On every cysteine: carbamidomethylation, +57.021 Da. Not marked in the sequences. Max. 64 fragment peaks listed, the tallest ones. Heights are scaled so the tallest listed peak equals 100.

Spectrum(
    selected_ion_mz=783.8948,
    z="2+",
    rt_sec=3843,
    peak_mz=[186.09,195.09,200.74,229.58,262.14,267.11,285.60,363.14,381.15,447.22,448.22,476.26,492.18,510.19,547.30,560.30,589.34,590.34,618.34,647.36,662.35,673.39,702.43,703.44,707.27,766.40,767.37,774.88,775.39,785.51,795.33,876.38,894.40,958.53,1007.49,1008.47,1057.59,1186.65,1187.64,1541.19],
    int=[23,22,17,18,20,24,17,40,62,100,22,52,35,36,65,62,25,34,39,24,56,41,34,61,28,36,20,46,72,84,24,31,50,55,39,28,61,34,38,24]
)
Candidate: ENHEVDAVIIGQDK 99%
Elemental formula: C66H107N19O25
Monoisotopic mass: 1565.7686 Da
Error: +4.1 ppm
Bonds covered: 9 of 13
From protein: Uncharacterized protein (aq_966, O67096)
Residues: 15-28
Organism: Aquifex aeolicus
Neutral mass: 1565.775 Da
Identified fragments: y2 (262.14), y4 (447.22), y5 (560.30), y6 (673.39), y9 (958.53), y10 (1057.59), y11 (1186.65), y12++ (662.35), b3 (381.15), b4 (510.19), b7 (795.33), b8 (894.40), b9 (1007.49), b3-H2O (363.14), b4-H2O (492.18), b6-NH3 (707.27), b8-H2O (876.38), prec-H2O++ (774.88), prec-NH3++ (775.39), internal GQ (186.09), internal HE (267.11), y11 iso1 (1187.64)

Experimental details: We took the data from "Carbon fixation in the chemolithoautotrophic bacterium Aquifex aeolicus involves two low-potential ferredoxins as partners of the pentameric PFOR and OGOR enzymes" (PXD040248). The biological source of the sample is Aquifex aeolicus. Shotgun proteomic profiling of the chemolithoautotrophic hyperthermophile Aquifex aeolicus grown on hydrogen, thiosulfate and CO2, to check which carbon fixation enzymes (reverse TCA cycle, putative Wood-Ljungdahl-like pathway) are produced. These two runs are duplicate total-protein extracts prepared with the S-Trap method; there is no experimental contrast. Sample conditions: strain: VF5; material: cells; medium: SME mineral medium with thiosulfate under H2/CO2; time: late exponential phase; extract: total protein extract (5% SDS), S-Trap digestion. Proteins were cut into peptides with trypsin. Instrument = Q Exactive; fragmentation = HCD.